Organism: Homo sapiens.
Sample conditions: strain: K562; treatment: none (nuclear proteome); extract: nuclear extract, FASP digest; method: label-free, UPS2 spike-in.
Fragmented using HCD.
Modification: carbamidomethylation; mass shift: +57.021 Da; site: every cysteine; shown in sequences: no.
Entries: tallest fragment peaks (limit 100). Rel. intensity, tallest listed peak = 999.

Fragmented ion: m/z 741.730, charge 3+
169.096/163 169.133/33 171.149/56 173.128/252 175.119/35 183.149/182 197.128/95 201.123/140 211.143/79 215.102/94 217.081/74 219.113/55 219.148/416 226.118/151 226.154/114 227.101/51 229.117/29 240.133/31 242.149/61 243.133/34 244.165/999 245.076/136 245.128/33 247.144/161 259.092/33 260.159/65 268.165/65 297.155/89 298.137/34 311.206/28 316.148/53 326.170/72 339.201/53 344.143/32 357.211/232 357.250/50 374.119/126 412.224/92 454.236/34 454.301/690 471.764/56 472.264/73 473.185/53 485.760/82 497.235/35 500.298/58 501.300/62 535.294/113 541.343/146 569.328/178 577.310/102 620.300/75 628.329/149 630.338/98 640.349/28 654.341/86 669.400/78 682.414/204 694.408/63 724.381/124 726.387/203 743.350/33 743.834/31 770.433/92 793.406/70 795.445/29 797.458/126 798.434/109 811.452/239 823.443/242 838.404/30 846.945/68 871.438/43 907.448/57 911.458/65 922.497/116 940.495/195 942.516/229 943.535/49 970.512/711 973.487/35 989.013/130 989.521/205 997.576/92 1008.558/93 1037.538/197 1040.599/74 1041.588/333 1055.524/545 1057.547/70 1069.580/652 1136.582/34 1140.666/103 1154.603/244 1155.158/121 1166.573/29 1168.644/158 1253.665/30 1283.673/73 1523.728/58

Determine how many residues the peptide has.
A total of 19 residues.

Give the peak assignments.
- 244.165: y2+
- 357.250: y3+
- 454.301: y4+
- 569.328: y5+
- 682.414: y6+
- 811.452: y7+
- 940.495: y8+
- 1055.524: y9+
- 1253.665: y11+
- 989.013: y17++
- 247.144: b2+
- 500.298: b4+
- 726.387: b6+
- 823.443: b7+
- 412.224: b7++
- 970.512: b8+
- 485.760: b8++
- 1069.580: b9+
- 535.294: b9++
- 1168.644: b10+
- 1283.673: b11+
- 226.154: y2-H2O+
- 1136.582: y10-H2O+
- 219.148: a2+
- 795.445: a7+
- 942.516: a8+
- 1041.588: a9+
- 183.149: internal PI-CO
- 201.123: internal ID-CO
- 211.143: internal PI
- 215.102: internal VD
- 217.081: internal DE-CO
- 227.101: internal PE
- 229.117: internal ID
- 243.133: internal EI
- 245.076: internal DE
- 245.128: internal FP
- 259.092: internal EE
- 326.170: internal IDP
- 344.143: internal VDE
- 374.119: internal DEE
- 473.185: internal VDEE
- 577.310: internal PRPEP
- 989.521: y17++ 13C

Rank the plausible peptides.
VFPRPEPFVVDEEIDPIPK
Probability: 0.99
Lower-ranked matches: nothing close

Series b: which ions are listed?
b2, b4, b6, b7, b8, b9, b10 and b11.

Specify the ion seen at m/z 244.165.
The m/z 244.165 peak is y2+, meaning the last 2 residues (PK), charge 1+.